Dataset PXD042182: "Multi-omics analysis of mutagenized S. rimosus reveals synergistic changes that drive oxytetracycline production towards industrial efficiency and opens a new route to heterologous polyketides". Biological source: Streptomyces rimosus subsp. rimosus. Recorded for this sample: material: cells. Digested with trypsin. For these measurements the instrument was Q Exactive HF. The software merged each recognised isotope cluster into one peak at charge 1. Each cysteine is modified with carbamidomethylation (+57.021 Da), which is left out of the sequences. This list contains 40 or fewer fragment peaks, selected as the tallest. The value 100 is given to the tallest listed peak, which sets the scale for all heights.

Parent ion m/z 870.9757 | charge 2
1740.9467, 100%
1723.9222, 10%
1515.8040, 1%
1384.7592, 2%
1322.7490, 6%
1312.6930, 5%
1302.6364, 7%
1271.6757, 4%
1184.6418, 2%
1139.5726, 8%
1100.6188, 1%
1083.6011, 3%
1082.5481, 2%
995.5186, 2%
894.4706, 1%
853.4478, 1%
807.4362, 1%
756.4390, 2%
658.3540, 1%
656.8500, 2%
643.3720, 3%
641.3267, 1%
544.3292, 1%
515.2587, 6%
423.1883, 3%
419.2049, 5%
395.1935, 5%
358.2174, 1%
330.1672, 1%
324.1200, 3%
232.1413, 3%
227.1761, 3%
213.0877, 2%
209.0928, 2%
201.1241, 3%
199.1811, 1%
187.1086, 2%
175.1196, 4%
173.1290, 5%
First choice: RFDGLGPAVAVPLGSER 60%; or another sequence or form 40%
Neutral mass: 1739.937 Da
Ion assignments: 175.1196 (y1), 419.2049 (b3), 641.3267 (y6-NH3), 658.3540 (y6), 1083.6011 (b11), 1322.7490 (y14), 1740.9467 (precursor)